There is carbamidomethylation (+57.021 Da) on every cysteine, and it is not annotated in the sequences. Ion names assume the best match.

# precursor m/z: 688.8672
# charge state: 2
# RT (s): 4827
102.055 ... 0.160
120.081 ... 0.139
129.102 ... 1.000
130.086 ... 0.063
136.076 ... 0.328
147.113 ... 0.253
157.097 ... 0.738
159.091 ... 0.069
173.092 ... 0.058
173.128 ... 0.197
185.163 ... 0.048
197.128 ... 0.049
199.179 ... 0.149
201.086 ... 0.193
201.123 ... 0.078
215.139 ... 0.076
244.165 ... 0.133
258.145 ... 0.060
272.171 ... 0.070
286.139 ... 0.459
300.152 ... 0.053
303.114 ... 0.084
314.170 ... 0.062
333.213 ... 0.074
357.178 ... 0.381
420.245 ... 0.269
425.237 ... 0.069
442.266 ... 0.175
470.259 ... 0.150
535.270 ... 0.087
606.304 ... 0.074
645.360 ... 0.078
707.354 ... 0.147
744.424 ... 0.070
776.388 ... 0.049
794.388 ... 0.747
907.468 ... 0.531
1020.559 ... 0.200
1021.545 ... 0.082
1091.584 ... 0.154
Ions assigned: 147.113 is y1 +K; 333.213 is y3 +SV; 420.245 is y4 +S; 535.270 is y5 +D; 606.304 is y6 +A; 707.354 is y7 +T; 794.388 is y8 +S; 907.468 is y9 +I; 1020.559 is y10 +L; 1091.584 is y11 +A; 157.097 is b2 +GV; 286.139 is b3 +E; 357.178 is b4 +A; 470.259 is b5 +L; 130.086 is y1-NH3; 129.102 is a2; 258.145 is a3; 442.266 is a5; 173.092 is TA internal; 173.128 is IS-CO internal; 201.086 is EA internal; 201.123 is IS internal; 300.152 is VEA internal; 314.170 is EAL internal; 102.055 is immonium E
ID: GVEALISTADSSVK 0.99
Calculated monoisotopic mass: 1375.7195 Da
Precursor mass error: +0.3 ppm
Matched intensity: 81%
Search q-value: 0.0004
Neutral mass: 1375.720 Da
Order taken from the database: G1-V2, S12-V13

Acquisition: Sample details: organism: human gut metagenome; material: feces. Proteins were proteolysed with trypsin. Mass spectrometer used: Q Exactive HF.